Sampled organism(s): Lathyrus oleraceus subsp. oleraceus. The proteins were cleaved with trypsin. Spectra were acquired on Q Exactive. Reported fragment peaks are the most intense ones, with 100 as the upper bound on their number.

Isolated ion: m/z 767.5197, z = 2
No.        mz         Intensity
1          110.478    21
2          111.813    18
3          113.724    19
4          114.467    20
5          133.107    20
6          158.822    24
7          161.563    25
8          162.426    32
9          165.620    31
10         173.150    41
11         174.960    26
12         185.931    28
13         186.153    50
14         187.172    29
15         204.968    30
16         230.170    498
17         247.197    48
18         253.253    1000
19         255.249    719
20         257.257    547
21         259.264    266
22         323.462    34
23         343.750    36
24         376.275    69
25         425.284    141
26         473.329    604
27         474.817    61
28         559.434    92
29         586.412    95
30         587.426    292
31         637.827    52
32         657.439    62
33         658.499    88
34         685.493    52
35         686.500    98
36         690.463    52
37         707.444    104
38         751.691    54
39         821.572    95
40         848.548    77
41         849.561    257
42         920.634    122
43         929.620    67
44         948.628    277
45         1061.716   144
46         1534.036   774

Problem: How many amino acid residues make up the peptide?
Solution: The peptide is 7 residues long.

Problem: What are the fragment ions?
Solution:
230.170 → cleaved tag
376.275 → y1
473.329 → y2
474.817 → b4^2
559.434 → a1
586.412 → y3
587.426 → b1
658.499 → a2
685.493 → y4
686.500 → b2
821.572 → a3
848.548 → y5
849.561 → b3
920.634 → a4
948.628 → b4
1061.716 → b5
1534.036 → prec

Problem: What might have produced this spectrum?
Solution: (tmt)-K(tmt)VYVLPK(tmt) [near certain, 99%]

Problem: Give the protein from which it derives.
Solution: Adenosylhomocysteinase (KIW84_052966, A0A9D4WQ43, Pisum sativum), residues 435 to 441 (other genes whose proteins hold it: 2).

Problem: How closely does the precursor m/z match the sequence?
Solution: Referenced to the computed m/z of 767.5204, the error is -0.9 ppm.